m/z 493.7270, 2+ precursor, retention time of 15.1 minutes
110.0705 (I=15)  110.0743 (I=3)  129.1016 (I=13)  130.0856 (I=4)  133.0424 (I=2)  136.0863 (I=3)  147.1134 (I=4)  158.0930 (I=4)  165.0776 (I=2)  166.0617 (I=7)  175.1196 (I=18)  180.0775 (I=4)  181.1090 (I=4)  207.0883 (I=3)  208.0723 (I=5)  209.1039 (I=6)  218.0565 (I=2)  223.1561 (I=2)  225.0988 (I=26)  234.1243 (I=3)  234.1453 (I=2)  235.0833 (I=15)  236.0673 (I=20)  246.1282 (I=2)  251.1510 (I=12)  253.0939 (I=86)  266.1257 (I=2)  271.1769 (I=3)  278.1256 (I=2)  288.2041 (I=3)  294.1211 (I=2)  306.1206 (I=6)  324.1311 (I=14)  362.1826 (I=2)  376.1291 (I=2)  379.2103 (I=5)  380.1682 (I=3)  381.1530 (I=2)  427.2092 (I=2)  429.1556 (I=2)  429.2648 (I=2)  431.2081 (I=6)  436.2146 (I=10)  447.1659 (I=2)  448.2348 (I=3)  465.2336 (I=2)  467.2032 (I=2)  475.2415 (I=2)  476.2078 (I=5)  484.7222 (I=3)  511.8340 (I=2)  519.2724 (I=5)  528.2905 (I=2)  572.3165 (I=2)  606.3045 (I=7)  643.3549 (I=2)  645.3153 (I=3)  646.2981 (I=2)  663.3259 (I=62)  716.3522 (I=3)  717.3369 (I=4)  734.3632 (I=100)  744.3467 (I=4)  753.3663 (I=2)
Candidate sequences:
#1 DHAGSAC(+57.02)LR, 0.99
Modified residues: carbamidomethylation on C7 | Formula: C38H63N15O14S | Calculated mass: 985.4400 Da | Precursor error: -0.5 ppm | Backbone bonds with an ion: 8 of 8 | Protein match: DNA-directed RNA polymerase III subunit RPC1 (POLR3A, O14802) | Residues: 761-769 | Taxon: Homo sapiens
Fragment ions: 734.36 y_7+, 253.09 b_2+, 663.33 y_6+, 225.10 a_2+, 175.12 y_1+, 110.07 immonium H, 235.08 b_2-H2O+, 324.13 b_3+, 436.21 y_8++, 606.30 y_5+, 306.12 b_3-H2O+, 209.10 int HA, 431.21 y_3-NH3+, 519.27 y_4+, 717.34 y_7-NH3+, 158.09 y_1-NH3+, 181.11 int HA-CO, 484.72 parent-H2O++, 271.18 y_2-NH3+, 448.23 y_3+, 288.20 y_2+, 716.35 y_7-H2O+, 645.32 y_6-H2O+, 646.30 y_6-NH3+, 427.21 y_8-H2O++, 133.04 immonium C(cam), 381.15 b_4+, 266.13 int HAG, 376.13 int GSAC(+57.02)

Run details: Species sampled: Homo sapiens. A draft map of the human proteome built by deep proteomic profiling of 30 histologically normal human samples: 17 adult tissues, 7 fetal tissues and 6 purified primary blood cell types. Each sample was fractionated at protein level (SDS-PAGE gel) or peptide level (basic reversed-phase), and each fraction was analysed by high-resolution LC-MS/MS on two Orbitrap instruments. Sample conditions: clinical group: histologically normal; time: adult; material: retina; extract: SDS-PAGE gel protein fractionation; method: gel fractionation, LTQ Orbitrap Elite; fraction: 04. Digestion protease: trypsin. The data were collected using HCD fragmentation.